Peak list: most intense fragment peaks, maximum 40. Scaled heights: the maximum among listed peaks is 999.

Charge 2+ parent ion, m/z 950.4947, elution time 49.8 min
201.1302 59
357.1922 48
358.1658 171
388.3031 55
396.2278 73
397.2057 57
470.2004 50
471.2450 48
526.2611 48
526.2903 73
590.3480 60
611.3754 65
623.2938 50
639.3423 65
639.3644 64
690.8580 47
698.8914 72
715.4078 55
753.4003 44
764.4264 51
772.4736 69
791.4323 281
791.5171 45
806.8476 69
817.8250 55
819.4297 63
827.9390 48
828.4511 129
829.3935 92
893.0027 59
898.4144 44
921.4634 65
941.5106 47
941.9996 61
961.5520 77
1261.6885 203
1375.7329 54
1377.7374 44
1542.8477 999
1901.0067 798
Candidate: DLEPALNWAVSNSDKLK
ID confidence: highly likely, 90%
Could also be: none
Formula: C84H134N22O28; Share of listed intensity explained: 52%; Species: Arabidopsis thaliana; Order not fixed by the main ion series: L2-E3, P4-A5, A9-V10, S11-N12, S13-D14, K15-K17
Assigned peaks:
1542.8477 → y14
791.4323 → y7
1261.6885 → y11
358.1658 → b3
961.5520 → y9
396.2278 → int PALN
639.3423 → b6
921.4634 → b8-18
941.9996 → p-17^2
590.3480 → y5
893.0027 → y16^2
388.3031 → y3
526.2611 → b5
827.9390 → y15-17^2
941.5106 → p-18^2
753.4003 → b7

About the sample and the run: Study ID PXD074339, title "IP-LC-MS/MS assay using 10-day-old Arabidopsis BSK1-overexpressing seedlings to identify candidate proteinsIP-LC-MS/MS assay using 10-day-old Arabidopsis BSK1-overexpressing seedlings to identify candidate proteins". Species sampled: Arabidopsis thaliana. Sample details: material: seedlings; time: 10 days; extract: anti-GFP immunoprecipitation. Digestion protease: trypsin. The spectra come from timsTOF Pro, and fragmentation was by CID.